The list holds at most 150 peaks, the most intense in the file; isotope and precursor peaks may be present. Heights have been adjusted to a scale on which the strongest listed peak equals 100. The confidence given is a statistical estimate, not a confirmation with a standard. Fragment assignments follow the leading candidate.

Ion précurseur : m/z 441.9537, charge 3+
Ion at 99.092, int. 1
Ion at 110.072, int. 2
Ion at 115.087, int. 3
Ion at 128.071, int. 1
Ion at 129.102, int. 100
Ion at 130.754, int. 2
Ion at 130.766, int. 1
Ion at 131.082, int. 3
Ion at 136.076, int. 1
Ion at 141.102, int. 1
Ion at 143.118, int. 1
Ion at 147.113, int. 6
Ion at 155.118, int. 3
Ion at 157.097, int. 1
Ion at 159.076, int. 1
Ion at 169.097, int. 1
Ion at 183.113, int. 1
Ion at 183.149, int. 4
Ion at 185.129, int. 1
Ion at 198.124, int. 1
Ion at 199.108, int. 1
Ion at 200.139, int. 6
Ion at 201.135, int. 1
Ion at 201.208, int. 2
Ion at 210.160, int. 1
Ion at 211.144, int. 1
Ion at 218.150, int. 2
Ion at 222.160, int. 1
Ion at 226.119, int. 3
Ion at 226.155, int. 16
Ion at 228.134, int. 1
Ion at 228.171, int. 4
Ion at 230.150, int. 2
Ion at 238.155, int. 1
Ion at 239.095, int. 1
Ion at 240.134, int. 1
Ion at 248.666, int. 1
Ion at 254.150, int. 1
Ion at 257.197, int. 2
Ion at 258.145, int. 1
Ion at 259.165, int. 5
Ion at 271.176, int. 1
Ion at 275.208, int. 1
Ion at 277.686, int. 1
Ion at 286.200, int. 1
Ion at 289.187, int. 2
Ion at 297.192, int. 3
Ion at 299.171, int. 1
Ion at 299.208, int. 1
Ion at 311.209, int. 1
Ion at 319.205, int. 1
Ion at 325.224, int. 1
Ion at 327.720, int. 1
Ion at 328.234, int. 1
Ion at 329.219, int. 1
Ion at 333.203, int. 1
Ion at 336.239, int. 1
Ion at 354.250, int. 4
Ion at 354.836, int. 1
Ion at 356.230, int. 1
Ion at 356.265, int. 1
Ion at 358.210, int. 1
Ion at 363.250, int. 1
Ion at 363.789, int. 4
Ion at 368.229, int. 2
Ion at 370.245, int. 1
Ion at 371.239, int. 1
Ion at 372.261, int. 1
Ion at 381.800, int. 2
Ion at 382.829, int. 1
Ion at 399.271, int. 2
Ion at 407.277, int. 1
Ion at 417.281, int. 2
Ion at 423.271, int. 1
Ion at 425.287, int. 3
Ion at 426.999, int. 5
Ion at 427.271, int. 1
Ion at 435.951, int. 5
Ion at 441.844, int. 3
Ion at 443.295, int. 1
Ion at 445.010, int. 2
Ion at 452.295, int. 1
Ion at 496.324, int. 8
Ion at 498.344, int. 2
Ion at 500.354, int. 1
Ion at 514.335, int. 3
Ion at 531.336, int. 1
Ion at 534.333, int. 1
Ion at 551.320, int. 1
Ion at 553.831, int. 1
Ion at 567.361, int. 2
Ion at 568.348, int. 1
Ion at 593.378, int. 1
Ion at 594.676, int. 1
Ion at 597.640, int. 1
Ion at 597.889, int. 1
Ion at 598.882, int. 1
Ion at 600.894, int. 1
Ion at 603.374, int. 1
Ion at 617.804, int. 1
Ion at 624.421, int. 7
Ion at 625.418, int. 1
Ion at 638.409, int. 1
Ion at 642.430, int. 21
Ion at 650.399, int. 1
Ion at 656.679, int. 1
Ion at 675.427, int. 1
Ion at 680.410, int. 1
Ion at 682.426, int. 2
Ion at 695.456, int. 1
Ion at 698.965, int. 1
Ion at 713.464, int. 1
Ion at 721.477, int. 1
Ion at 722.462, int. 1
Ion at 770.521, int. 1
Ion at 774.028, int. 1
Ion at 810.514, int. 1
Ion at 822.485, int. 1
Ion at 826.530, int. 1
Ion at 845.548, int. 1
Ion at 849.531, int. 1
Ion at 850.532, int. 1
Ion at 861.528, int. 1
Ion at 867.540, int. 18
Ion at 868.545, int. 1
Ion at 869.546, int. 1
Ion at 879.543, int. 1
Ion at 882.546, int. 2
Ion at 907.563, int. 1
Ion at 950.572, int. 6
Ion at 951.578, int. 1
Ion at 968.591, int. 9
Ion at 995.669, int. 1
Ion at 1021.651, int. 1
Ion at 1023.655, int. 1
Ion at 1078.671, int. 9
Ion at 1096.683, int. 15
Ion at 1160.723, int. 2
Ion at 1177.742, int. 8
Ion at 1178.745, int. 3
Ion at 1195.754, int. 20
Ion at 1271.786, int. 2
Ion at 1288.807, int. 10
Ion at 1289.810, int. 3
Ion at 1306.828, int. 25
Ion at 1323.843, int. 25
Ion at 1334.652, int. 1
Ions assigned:
- y1-H2O, 129.102
- y1, 147.113
- y2-H2O, 200.139
- b2-H2O, 210.160
- b2-NH3, 211.144
- y2, 218.150
- b2, 228.171
- y3-H2O, 271.176
- b5 2+, 277.686
- y3, 289.187
- int VKT-H2O, 311.209
- int KKA, 328.234
- int VKT, 329.219
- b6-NH3 2+, 333.203
- int PKK, 354.250
- b3, 356.265
- y4-H2O, 399.271
- y4, 417.281
- int PKKA, 425.287
- precursor-H2O 3+, 435.951
- int PKKAA, 496.324
- y6, 642.430
- int PQPKKA, 650.399
- b6, 682.426
- y8, 867.540
- y8 13C, 868.545
- b8, 907.563
- y9-H2O, 950.572
- y9-H2O 13C, 951.578
- y9, 968.591
- y10-H2O, 1078.671
- y10, 1096.683
- b11-NH3, 1160.723
- b11, 1177.742
- b11 13C, 1178.745
- y11, 1195.754
- precursor, 1323.843
Sequences that fit:
1. KVKTPQPKKAAK, 99%
Modified residues: none; Formula: C60H110N18O15; Calculated mass: 1322.8398 Da; Precursor error: -0.4 ppm; Bond coverage: 10 of 11; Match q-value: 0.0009; Source protein: Histone H1.3 (H1-3, P16402); Location: 177-188; Protein's organism: Homo sapiens; Neutral mass: 1322.839 Da; Stretches of unproven order: P7-K8

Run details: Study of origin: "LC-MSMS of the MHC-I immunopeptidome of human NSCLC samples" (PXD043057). Biological source: Homo sapiens. The sample: material: lung tumor tissue; clinical group: non-small cell lung carcinoma; extract: MHC class I immunoprecipitation (W6/32), eluted peptides. The peptides went into the measurement without being digested by a protease. Analysis was carried out on orbitrap.